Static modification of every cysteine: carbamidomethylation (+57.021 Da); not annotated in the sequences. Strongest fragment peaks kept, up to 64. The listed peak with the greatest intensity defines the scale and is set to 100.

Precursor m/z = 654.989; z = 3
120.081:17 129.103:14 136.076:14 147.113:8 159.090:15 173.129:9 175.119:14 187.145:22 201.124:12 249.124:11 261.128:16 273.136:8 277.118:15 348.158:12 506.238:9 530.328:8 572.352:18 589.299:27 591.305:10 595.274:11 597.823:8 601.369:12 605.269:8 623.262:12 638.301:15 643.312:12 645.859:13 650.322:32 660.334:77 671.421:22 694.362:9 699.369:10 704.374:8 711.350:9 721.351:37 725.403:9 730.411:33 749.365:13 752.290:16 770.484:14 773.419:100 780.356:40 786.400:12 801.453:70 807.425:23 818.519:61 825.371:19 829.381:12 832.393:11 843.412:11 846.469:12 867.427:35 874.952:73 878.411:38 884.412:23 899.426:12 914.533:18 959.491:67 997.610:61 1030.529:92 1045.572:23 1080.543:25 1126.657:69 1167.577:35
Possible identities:
* GEDTSTQAQMLAEAGNVLK (highly likely, 90%)
Mods: none
Molecular formula: C80H135N23O32S
Bond coverage: 7 of 18
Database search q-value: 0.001
Source protein: Alpha-soluble NSF attachment protein, putative (BN1205_071080, B9PQH9)
Species: Toxoplasma gondii
Precursor neutral mass: 1961.945 Da
Residues the ladder does not order: G1-Q9, G15-L18
Assignments:
147.11 y1
530.33 y5
601.37 y6
730.41 y7
801.45 y8
914.53 y9
1045.57 y10
129.10 y1-18

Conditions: Species listed for the study: Homo sapiens and Toxoplasma gondii RH. Sample details: strain: RH AP2XII-1 mAID / AP2XI-2 mAID; material: infected human foreskin fibroblast cells; genotype: AP2XII-1 and AP2XI-2 conditional double knockdown (auxin-inducible degron); treatment: indole-3-acetic acid (AP2 depletion); time: 48 h; medium: DMEM with 10% fetal bovine serum. Proteolytic enzyme: trypsin. The instrument in this experiment was Q Exactive HF.